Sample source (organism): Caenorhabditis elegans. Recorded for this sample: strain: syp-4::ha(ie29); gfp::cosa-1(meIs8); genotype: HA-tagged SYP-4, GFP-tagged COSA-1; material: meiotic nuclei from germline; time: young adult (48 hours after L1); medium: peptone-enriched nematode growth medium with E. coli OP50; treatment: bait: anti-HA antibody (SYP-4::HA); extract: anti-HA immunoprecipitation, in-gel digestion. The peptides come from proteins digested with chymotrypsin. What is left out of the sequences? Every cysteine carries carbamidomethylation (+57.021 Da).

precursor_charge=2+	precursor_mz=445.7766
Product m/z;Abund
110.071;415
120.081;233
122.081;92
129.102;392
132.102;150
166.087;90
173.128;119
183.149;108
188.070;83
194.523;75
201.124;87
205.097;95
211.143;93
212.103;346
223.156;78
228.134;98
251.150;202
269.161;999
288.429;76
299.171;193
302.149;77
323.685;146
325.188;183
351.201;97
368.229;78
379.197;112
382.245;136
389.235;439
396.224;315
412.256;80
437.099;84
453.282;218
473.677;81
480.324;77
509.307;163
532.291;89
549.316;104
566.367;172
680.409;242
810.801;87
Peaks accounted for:
132.102 y1
269.161 y2
382.245 y3
453.282 y4
566.367 y5
680.409 y6
389.235 y7++
211.143 b2
325.188 b3
509.307 b5
251.150 y2-H2O
183.149 a2
212.103 int. PN
228.134 int. NL
299.171 int. NLA
396.224 int. PNLA
412.256 int. NLAI
110.071 Imm-H
Candidate sequences:
  IPNLAIHL	confident
Mods: none | Bond coverage: 7 of 7 | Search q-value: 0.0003 | Measured neutral mass: 889.539 Da | Residues the ladder does not order: none